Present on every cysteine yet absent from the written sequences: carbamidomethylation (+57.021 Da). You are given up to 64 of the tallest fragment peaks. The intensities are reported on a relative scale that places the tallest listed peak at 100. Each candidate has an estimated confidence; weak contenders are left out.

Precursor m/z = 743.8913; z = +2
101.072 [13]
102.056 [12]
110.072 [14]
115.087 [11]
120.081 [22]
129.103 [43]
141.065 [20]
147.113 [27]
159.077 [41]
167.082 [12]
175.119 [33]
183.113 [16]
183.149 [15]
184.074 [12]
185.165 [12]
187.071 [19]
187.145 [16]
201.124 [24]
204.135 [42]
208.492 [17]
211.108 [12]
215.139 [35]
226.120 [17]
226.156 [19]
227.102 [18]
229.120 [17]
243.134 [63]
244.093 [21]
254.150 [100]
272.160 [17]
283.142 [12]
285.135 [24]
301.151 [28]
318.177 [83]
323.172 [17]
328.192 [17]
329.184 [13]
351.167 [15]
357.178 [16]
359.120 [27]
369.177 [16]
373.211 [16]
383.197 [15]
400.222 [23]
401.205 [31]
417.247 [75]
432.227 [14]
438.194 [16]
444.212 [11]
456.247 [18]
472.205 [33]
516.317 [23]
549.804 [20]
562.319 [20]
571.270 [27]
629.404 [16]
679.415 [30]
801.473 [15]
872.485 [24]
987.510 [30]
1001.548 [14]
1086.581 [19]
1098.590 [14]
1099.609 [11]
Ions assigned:
- 102.056: imm(E)
- 129.103: y1-H2O
- 141.065: b2-H2O
- 147.113: y1
- 159.077: b2
- 187.071: internal AD
- 187.145: internal TI-CO
- 201.124: internal EV-CO
- 204.135: y2
- 211.108: internal EV-H2O
- 215.139: internal TI
- 229.120: internal EV
- 243.134: internal IE
- 244.093: internal DGA
- 254.150: b3-H2O
- 272.160: b3
- 301.151: y3-NH3
- 318.177: y3
- 357.178: internal GADL
- 359.120: internal DGAD
- 373.211: a4
- 383.197: b4-H2O
- 400.222: y4-NH3
- 401.205: b4
- 417.247: y4
- 516.317: y5
- 629.404: y6
- 872.485: y9
- 987.510: y10
- 1086.581: y11
Likeliest peptide: GTIEVDGADLVVNGK
Match confidence: very strong
Theoretical neutral mass: 1485.7675 Da
Error: +0.4 ppm
Bonds covered: 11 of 14
Protein match: Glyceraldehyde-3-phosphate dehydrogenase (gpd-1, P54118)
Location: 57-71
Species: Neurospora crassa
Observed mass: 1485.768 Da

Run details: The sample was prepared from Neurospora crassa. Digestion was done with trypsin. Spectra were acquired on Q Exactive.